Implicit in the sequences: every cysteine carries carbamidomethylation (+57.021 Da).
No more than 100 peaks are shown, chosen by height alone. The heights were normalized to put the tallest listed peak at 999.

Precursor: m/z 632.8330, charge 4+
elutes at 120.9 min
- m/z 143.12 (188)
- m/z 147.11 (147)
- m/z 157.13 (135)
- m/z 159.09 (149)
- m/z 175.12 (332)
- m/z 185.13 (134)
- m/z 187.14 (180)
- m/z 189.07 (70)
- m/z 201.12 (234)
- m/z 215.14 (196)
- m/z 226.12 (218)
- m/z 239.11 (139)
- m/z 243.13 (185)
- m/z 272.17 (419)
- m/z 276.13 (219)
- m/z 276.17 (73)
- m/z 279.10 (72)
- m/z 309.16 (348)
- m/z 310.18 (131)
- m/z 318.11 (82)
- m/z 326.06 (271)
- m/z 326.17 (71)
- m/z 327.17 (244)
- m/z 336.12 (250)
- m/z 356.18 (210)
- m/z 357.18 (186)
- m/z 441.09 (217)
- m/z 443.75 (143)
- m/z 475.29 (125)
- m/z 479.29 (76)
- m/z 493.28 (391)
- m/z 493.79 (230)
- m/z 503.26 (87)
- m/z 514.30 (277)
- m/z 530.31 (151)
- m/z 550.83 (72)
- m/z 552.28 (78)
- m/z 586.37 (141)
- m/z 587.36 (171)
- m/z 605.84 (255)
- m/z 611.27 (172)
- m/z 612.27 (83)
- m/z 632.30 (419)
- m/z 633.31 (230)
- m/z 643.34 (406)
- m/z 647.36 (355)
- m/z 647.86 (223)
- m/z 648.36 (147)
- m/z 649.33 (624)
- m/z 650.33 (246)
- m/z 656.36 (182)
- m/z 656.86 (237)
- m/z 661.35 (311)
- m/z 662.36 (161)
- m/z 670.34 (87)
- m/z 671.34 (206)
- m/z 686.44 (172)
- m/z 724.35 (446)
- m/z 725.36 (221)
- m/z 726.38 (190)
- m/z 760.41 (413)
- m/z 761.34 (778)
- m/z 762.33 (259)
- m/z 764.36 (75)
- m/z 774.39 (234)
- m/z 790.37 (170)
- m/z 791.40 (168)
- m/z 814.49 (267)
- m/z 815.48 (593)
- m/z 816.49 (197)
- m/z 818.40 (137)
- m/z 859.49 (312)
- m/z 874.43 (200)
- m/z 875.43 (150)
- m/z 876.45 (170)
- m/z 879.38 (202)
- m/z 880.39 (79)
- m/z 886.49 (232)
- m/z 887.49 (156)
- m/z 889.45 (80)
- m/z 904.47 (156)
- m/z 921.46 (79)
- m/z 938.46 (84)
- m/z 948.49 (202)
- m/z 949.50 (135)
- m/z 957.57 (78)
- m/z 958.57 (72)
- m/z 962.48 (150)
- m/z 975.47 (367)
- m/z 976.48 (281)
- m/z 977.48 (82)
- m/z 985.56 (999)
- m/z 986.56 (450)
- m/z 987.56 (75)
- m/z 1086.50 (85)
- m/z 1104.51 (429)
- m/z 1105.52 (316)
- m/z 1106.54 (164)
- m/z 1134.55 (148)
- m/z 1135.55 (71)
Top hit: THLNLHGLVPQTIETIEEQAER 0.99
PTMs: none
Precursor mass error: -0.1 ppm
Intensity explained: 36%
Backbone bonds with an ion: 12 of 21
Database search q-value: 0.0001
Protein: NAD-dependent malic enzyme (maeA, Q6MJE4)
Residues: 38-59
Annotation: 175.12 (y1), 239.11 (b2), 309.16 (internal PQT-H2O), 327.17 (internal PQT), 443.75 (b8++), 493.28 (b9++), 493.79 (b9++ M+1), 503.26 (y4), 605.84 (b11++), 647.36 (b12-H2O++), 647.86 (b12-H2O++ M+1), 648.36 (b12-H2O++ M+2), 656.36 (b12++), 656.86 (b12++ M+1), 670.34 (internal PQTIET), 726.38 (y19+++), 761.34 (y6), 874.43 (y7), 875.43 (y7 M+1), 886.49 (b8), 887.49 (b8 M+1), 957.57 (a9), 958.57 (a9 M+1), 975.47 (y8), 976.48 (y8 M+1), 977.48 (y8 M+2), 985.56 (b9), 1086.50 (y9-H2O), 1104.51 (y9), 1105.52 (y9 M+1)
Probable second peptide in the scan: IASDKFELLDDPFETR, charge 3, m/z 632.65; its peaks: 185.13 (b2), 276.17 (y2), 552.28 (y4), 649.33 (y5), 764.36 (y6), 791.40 (b7), 879.38 (y7)

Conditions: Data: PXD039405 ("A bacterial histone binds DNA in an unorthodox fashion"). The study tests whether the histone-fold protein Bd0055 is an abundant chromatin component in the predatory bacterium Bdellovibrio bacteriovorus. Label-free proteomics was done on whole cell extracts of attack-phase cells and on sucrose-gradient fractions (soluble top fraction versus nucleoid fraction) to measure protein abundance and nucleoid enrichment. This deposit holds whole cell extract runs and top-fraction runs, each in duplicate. Experimental condition: organism: Bdellovibrio bacteriovorus; material: cells; extract: whole cell extract; method: Q Exactive, HCD, 120 min gradient. Protein digestion was performed with trypsin. Fragmentation method: HCD.